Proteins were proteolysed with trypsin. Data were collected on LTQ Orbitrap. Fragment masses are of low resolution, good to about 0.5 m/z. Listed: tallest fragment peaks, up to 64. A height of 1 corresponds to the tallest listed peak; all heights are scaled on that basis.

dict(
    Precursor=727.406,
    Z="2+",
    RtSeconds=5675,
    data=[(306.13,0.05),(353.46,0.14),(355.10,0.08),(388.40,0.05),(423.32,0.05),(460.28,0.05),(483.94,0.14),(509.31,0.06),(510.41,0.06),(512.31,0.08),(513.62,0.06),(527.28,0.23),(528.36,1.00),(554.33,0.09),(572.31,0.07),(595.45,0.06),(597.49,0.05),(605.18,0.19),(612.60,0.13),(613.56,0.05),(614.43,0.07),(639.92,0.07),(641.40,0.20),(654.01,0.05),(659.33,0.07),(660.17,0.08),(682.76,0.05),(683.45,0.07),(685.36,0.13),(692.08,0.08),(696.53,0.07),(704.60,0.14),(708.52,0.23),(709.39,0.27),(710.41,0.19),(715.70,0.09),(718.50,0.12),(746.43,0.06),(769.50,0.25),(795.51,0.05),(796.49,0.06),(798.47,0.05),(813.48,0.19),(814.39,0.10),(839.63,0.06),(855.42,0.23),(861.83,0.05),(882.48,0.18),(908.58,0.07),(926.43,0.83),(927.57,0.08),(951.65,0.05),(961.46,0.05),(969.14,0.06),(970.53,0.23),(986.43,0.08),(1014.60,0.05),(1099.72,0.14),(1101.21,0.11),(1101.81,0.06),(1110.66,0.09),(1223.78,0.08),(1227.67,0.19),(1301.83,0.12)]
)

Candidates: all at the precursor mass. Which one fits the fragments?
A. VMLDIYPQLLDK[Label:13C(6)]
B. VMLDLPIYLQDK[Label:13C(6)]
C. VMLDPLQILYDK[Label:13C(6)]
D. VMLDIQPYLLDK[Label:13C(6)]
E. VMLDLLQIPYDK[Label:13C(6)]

VMLDLLQIPYDK[Label:13C(6)], choice E.

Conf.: 99%
Labelled peaks:
528.36  y4
641.40  y5
769.50  y6
882.48  y7
1110.66  y9
1223.78  y10
612.60  y10^2+
572.31  b5
685.36  b6
813.48  b7
926.43  b8
1301.83  b11
510.41  y4-18
554.33  b5-18
795.51  b7-18
796.49  b7-17
908.58  b8-18
718.50  parent-18^2+
814.39  b7 iso1
927.57  b8 iso1